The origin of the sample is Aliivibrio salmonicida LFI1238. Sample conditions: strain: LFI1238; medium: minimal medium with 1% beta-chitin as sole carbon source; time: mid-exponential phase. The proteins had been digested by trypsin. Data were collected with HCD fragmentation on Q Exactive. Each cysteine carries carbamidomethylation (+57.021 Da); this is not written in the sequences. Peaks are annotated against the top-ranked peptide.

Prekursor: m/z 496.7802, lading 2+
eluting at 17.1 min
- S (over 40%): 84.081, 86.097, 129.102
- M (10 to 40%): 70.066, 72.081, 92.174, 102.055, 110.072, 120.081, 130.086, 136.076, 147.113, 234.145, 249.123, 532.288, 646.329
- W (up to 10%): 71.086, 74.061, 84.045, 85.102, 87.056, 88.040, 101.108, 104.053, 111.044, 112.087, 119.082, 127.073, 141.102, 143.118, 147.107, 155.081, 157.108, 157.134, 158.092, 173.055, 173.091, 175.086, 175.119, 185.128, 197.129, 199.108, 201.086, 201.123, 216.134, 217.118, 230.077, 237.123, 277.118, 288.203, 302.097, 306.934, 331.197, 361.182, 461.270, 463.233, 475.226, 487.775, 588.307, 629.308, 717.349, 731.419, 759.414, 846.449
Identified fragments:
147.113  y1
234.145  y2
461.270  y4
532.288  b4
646.329  b5
759.414  b6
846.449  b7
129.102  y1-H2O
130.086  y1-NH3
216.134  y2-H2O
217.118  y2-NH3
629.308  b5-NH3
731.419  a6
487.775  parent-H2O++
201.123  IS internal
230.077  DN internal
84.081  Imm-K-NH3
86.097  Imm-L/I
87.056  Imm-N
88.040  Imm-D
101.108  Imm-K
112.087  Imm-R-NH3
120.081  Imm-F
First choice: RIFDNISK (99%)
PTMs: none
Molecular formula: C44H73N13O13
Monoisotopic mass: 991.5451 Da
Precursor mass error: +0.8 ppm
Explained intensity: 67%
Bond coverage: 4 of 7
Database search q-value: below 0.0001
Protein match: Probable Fe(2+)-trafficking protein (VSAL_I0533, B6EMT9)
Taxon: Aliivibrio salmonicida
Measured neutral mass: 991.546 Da
Order not shown by the fragments: R1-D4